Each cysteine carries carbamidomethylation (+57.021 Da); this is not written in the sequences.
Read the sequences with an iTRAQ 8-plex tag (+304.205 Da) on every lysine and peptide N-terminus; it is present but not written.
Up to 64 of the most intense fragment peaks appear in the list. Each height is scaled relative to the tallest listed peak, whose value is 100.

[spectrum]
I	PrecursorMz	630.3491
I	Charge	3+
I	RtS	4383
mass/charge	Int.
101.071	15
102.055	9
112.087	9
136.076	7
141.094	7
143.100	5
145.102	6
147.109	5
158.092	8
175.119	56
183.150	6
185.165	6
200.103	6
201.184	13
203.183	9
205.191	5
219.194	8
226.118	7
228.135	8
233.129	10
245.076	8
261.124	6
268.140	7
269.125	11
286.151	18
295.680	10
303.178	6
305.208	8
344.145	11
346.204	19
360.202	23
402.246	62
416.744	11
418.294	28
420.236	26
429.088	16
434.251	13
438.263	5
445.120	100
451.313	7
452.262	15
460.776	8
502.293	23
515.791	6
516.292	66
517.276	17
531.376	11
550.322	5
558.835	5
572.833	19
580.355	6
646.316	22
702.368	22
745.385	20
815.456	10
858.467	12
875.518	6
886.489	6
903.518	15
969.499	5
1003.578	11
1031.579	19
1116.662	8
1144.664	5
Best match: EREIAQLVEDVQR
Posterior probability: 0.99
Modifications: only the fixed ones | Calculated monoisotopic mass: 1888.0321 Da | Precursor mass error: -3.5 ppm | Share of listed intensity explained: 59% | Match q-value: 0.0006 | Precursor neutral mass: 1888.025 Da
Peaks accounted for: imm Q at 101.071, imm E at 102.055, imm R-NH3 at 112.087, y_1-NH3 at 158.092, y_1 at 175.119, AQ internal at 200.103, VQ internal at 228.135, ED internal at 245.076, y_2-NH3 at 286.151, b_2²⁺ at 295.680, y_2 at 303.178, intact tag at 305.208, VED internal at 344.145, b_3²⁺ at 360.202, y_3 at 402.246, b_4²⁺ at 416.744, b_1 at 434.251, b_5²⁺ at 452.262, b_6²⁺ at 516.292, y_4 at 517.276, b_7²⁺ at 572.833, y_5 at 646.316, b_3-NH3 at 702.368, y_6 at 745.385, b_4-NH3 at 815.456, y_7 at 858.467, a_5 at 875.518, b_5-NH3 at 886.489, b_5 at 903.518, y_8-NH3 at 969.499, a_6 at 1003.578, b_6 at 1031.579, a_7 at 1116.662, b_7 at 1144.664

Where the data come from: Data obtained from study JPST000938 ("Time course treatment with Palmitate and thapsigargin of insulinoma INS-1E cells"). This sample is of Rattus rattus origin. Recorded for this sample: material: INS-1E insulinoma cells; strain: INS-1E. Proteolysis: trypsin. Data were collected with HCD fragmentation on LTQ Orbitrap Velos.